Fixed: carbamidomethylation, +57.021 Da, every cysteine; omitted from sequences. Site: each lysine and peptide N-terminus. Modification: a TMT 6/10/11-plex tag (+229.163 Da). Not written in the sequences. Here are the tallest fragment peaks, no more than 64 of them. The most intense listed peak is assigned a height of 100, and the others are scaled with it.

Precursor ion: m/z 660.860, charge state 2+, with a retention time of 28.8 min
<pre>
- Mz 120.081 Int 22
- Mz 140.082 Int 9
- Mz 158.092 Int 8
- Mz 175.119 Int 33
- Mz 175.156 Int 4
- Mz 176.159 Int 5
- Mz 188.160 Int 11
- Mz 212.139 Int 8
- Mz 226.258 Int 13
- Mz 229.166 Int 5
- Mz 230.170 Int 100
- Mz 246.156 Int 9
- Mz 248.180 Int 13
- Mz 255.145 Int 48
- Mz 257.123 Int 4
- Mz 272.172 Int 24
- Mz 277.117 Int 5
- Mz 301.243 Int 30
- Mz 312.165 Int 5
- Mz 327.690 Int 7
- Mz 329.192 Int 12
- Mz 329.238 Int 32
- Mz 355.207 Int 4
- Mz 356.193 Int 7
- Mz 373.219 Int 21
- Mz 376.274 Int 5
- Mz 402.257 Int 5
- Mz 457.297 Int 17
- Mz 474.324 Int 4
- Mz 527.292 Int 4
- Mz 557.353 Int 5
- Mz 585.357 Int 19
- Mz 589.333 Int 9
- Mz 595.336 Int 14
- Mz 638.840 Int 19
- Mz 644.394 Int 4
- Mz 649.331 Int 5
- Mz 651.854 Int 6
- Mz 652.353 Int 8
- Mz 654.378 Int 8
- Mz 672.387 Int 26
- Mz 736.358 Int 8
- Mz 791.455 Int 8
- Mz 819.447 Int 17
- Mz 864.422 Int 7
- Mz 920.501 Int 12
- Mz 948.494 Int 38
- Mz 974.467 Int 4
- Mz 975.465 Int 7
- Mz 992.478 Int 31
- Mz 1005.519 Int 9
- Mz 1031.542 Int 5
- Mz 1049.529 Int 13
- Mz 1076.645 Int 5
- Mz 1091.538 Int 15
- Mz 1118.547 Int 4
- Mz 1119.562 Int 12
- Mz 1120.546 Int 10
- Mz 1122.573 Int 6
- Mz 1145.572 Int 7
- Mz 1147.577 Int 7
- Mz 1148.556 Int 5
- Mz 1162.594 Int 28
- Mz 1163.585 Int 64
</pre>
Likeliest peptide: VQQSFETPR [very high]
Mods: only the fixed ones
Elemental formula: C55[13C]4H94N15[15N]O18
Share of listed intensity explained: 62%
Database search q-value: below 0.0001
Order taken from the database: none
Peak labels: 230.170 tag ion, 255.145 y2-NH3, 948.494 b6, 175.119 y1, 329.238 b1, 992.478 y8, 301.243 a1, 672.387 b4, 272.172 y2, 120.081 imm F, 373.219 y3, 585.357 b3, 819.447 b5, 457.297 b2, 920.501 a6, 652.353 prec-NH3++, 791.455 a5, 736.358 y6, 158.092 y1-NH3, 654.378 b4-H2O, 864.422 y7, 356.193 y3-NH3, 651.854 prec-H2O++, 277.117 internal FE, 1031.542 b7-H2O, 557.353 a3, 649.331 y5, 355.207 y3-H2O, 257.123 internal QQ, 644.394 a4, 974.467 y8-H2O

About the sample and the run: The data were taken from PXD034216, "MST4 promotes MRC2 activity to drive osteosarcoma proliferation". Sample species: Homo sapiens. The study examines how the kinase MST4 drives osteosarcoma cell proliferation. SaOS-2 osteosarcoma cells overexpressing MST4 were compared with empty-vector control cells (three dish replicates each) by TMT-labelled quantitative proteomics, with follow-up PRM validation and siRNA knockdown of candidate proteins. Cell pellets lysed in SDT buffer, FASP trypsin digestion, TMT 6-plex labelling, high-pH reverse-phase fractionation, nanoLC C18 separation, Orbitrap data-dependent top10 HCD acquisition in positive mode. The sample: strain: SaOS-2; material: osteosarcoma cells; tmt mix: MST4 overexpression and empty vector control, three replicates each. Peptides were generated by digestion with trypsin. Spectra from Orbitrap Fusion, fragmentation method HCD.